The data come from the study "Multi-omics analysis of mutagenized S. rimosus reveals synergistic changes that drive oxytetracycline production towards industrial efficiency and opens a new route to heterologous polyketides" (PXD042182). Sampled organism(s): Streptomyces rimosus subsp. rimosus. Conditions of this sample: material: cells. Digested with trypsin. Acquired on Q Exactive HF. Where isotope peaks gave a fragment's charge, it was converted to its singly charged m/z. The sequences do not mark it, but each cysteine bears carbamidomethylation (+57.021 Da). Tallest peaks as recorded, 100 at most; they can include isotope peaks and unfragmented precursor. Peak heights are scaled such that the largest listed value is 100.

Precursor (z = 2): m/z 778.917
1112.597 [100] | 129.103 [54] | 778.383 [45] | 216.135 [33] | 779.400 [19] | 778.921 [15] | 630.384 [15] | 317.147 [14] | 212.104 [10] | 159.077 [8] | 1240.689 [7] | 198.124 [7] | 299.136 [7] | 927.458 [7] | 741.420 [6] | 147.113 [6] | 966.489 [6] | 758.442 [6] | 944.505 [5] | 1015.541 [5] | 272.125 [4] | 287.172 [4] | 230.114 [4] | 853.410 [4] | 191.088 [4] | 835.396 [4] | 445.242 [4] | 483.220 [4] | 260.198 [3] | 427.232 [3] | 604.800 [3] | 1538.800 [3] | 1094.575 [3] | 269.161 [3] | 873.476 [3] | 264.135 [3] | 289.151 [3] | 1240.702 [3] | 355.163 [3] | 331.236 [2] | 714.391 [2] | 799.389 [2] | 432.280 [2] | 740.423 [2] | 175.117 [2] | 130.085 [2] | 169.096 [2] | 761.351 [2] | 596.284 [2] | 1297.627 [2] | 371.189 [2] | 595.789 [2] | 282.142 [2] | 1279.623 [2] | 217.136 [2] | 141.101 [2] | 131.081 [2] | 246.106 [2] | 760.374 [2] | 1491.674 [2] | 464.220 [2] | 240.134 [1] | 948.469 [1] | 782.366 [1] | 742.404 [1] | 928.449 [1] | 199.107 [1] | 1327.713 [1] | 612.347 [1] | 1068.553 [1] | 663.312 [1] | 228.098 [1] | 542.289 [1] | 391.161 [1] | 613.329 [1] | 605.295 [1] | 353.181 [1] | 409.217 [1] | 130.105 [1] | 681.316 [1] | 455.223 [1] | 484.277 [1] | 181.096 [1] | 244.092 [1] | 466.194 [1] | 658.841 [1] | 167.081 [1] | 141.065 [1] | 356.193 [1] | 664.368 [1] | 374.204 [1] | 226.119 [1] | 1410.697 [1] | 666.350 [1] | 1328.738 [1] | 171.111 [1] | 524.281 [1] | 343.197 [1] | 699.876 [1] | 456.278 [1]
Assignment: ASASKPAADQPTTAIK
Reliability: 0.99
Theoretical neutral mass: 1555.8206 Da; Bond coverage: 13 of 15; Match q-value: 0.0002; Source protein: D-alanyl-D-alanine carboxypeptidase DacF (dacF, A0ABY3Z4N3); Species: Streptomyces rimosus; Order not shown by the fragments: A1-S2, P11-T12
Marked peaks:
129.103	y1-H2O
130.085	y1-NH3
130.105	y1-H2O iso1
131.081	a2
141.065	b2-H2O
141.101	int(PA-CO)
147.113	y1
159.077	b2
169.096	int(PA)
171.111	int(PT-CO)
181.096	int(PT-H2O)
198.124	int(QP-CO)
199.107	int(PT)
212.104	b3-H2O
216.135	int(SK)
217.136	int(SK) iso1
226.119	int(QP)
230.114	b3
240.134	int(PAA)
244.092	int(DQ)
260.198	y2
269.161	int(ASK-H2O)
287.172	int(ASK)
289.151	a4
299.136	b4-H2O
317.147	b4
331.236	y3
355.163	int(PAAD)
374.204	int(SASK)
427.232	b5-H2O
432.280	y4
445.242	b5
455.223	b10-H2O++
483.220	int(PAADQ)
484.277	int(PTTAI)
524.281	b6-H2O
542.289	b6
604.800	b13-H2O++
613.329	b7
630.384	y6
664.368	y13++
666.350	b8-H2O
699.876	y14++
740.423	y7-H2O
741.420	y7-NH3
758.442	y7
778.921	parent++
782.366	b9-NH3
799.389	b9
873.476	y8
927.458	b10
944.505	y9
1015.541	y10
1094.575	y11-H2O
1112.597	y11
1240.689	y12
1279.623	b14-H2O
1297.627	b14
1327.713	y13